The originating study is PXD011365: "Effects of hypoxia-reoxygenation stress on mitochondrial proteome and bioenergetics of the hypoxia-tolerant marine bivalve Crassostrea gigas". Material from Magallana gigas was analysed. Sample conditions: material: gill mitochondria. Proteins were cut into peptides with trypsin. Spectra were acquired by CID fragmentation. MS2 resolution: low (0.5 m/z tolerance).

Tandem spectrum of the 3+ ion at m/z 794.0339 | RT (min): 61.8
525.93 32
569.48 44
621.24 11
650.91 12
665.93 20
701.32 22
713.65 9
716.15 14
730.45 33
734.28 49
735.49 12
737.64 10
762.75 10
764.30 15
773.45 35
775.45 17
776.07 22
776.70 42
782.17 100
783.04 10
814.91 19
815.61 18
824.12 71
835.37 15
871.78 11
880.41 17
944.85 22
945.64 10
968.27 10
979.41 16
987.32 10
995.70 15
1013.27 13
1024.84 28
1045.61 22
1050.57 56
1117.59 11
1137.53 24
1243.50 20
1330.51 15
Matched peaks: 1050.57 [y10], 525.93 [y10^2+], 1137.53 [y11], 569.48 [y11^2+], 650.91 [y12^2+], 701.32 [y13^2+], 773.45 [y15^2+], 824.12 [y16^2+], 880.41 [y17^2+], 944.85 [y18^2+], 621.24 [b5], 734.28 [b6], 835.37 [b7], 979.41 [b9], 1243.50 [b11], 1330.51 [b12], 665.93 [b12^2+], 1045.61 [b19^2+], 1117.59 [b21^2+], 814.91 [y16-H2O^2+], 762.75 [b14-H2O^2+], 764.30 [y7-NH3 or y15-H2O^2+]
Best match: TDQFEITGSTYSPDGDLYVGSK (prob. 0.90)
Precursor mass error: +1.9 ppm
Matched intensity: 59%
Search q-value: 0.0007